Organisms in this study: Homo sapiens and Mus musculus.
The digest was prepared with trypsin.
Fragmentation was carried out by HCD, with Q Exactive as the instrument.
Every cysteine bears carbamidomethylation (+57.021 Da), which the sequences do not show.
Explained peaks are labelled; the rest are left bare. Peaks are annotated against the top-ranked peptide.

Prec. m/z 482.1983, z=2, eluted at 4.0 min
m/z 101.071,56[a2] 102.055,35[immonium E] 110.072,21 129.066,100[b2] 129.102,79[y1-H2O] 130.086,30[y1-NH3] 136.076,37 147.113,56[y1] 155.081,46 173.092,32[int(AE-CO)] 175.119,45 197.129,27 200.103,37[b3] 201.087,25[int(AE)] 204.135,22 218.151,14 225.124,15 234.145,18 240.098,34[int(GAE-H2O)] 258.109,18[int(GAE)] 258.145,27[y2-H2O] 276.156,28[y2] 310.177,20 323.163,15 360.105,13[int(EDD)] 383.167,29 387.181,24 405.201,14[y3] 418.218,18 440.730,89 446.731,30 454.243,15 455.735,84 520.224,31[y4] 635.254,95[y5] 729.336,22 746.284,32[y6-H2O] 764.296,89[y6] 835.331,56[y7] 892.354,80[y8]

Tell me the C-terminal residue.
Lysine, symbol K.

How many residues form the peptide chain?
A total of 9 residues.

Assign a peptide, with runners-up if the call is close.
* AGAEDDEEK | 0.99

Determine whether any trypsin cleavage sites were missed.
No missed cleavages.

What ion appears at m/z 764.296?
That's y6 at m/z 764.296, in other words the last 6 residues (EDDEEK), charge 1+.

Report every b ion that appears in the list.
b2 and b3.